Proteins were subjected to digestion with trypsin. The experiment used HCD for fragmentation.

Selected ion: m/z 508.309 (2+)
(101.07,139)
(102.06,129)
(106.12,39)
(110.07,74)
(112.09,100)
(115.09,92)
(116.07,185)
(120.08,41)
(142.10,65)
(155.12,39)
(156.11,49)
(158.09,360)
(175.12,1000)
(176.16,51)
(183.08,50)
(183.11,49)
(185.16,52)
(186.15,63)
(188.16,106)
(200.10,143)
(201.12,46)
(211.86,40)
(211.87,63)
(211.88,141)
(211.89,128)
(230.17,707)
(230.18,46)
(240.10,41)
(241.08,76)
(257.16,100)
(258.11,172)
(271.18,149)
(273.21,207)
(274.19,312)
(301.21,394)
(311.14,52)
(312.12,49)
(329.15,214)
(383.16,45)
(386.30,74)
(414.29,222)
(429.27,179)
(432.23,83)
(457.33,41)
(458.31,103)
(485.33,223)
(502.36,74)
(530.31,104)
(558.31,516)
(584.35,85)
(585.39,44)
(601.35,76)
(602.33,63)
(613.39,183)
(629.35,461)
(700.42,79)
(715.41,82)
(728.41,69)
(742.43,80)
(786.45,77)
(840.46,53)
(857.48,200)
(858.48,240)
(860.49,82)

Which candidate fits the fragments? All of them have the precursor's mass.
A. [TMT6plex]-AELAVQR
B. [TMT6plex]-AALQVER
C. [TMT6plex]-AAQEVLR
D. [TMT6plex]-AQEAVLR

D - [TMT6plex]-AQEAVLR.

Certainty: very likely, 85%
Lower-ranked matches: [TMT6plex]-AIAQEVR - long shot, 5%
Peak assignments for the first candidate: y1 +R at 175.12; y4 +AVL at 458.31; y6 +QE at 715.41; b1 +[TMT6plex]-A at 301.21; b2 +Q at 429.27; b3 +E at 558.31; b4 +A at 629.35; b5 +V at 728.41; y1-NH3 at 158.09; y2-NH3 at 271.18; a1 at 273.21; a3 at 530.31; a4 at 601.35; a5 at 700.42; internal QEA-H2O at 311.14; internal QEA at 329.15; imm(Q) at 101.07; imm(E) at 102.06; imm(R-NH3) at 112.09; whole tag at 230.17